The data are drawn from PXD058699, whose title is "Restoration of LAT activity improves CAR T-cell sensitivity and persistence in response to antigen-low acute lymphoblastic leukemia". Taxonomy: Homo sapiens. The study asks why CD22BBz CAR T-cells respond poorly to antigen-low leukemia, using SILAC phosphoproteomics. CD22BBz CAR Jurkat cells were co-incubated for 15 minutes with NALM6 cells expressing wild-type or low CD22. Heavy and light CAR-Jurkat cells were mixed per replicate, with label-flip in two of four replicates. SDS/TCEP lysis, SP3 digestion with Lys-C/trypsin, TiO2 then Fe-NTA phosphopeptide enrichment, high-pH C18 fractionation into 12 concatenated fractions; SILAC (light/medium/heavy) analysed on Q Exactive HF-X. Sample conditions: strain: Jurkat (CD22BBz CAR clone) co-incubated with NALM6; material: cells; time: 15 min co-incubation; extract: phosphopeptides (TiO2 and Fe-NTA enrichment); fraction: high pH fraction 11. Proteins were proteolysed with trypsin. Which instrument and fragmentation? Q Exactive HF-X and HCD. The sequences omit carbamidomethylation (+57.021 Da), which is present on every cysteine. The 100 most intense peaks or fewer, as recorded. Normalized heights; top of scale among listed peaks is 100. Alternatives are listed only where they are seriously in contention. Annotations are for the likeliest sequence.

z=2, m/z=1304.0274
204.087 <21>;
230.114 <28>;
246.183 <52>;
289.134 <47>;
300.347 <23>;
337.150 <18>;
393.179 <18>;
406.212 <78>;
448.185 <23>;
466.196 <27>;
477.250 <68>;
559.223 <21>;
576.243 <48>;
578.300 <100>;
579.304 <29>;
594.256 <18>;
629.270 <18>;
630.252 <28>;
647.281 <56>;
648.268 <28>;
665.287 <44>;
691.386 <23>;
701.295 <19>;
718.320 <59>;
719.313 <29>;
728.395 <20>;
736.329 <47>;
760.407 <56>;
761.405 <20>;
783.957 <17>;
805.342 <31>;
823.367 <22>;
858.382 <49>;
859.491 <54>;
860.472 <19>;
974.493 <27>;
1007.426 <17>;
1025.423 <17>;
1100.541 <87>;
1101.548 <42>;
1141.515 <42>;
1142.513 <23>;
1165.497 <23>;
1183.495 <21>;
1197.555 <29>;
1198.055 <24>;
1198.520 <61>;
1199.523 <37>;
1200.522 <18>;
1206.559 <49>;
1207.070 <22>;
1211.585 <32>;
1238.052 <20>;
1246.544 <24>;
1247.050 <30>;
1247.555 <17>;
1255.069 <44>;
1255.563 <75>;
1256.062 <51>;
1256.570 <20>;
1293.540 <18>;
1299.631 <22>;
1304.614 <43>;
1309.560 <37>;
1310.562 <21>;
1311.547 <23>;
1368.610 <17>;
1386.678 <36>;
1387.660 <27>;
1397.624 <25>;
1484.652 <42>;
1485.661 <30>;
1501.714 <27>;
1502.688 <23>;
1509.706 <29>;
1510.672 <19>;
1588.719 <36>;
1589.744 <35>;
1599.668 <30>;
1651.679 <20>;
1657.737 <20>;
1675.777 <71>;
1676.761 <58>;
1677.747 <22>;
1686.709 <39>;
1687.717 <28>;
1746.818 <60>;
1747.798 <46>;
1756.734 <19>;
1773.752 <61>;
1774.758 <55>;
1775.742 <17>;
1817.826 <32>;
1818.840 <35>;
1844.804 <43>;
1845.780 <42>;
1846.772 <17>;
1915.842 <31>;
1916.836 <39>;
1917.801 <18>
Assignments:
y2 246.18
y3 406.21
y4 477.25
y5 578.30
y6 691.39
y7 858.38
b5 466.20
b6 594.26
b7 665.29
b8 736.33
b9 823.37
b11 1025.42
b13 1183.50
b14 1311.55
y7-H3PO4 760.41
y9-H3PO4 974.49
y10-H3PO4 1141.52
y11-H3PO4 1198.52
y13-H3PO4 1397.62
y14-H3PO4 1484.65
y15-H3PO4 1599.67
y16-H3PO4 1686.71
y17-H3PO4 1773.75
y18-H3PO4 1844.80
y19-H3PO4 1915.84
b5-H2O 448.19
b6-H2O 576.24
b7-H2O 647.28
b7-NH3 648.27
b8-H2O 718.32
b8-NH3 719.31
b9-H2O 805.34
b11-H2O 1007.43
b13-H2O 1165.50
b14-H2O 1293.54
b18-H3PO4 1651.68
internal-TQ 230.11
internal-CK 289.13
internal-YTQ 393.18
y5 isotope 579.30
y7-H3PO4 isotope 761.41
y10-H3PO4 isotope 1142.51
y11-H3PO4 isotope 1199.52
y11-H3PO4 2nd isotope 1200.52
y14-H3PO4 isotope 1485.66
y16-H3PO4 isotope 1687.72
y17-H3PO4 isotope 1774.76
y19-H3PO4 isotope 1916.84
Suggested sequence: GGSYTQAASSDSAQGS[+79.9663]DVS[+79.9663]LTACKV [very high]
Modified residues: phosphorylation on S16 and phosphorylation on S19 | Mass error: +6.0 ppm | Explained intensity: 52% | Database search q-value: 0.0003 | Organism: Homo sapiens | Neutral mass: 2606.040 Da | Order taken from the database: G1-T5, S10-D11, S12-A13, G15-V18, K24-V25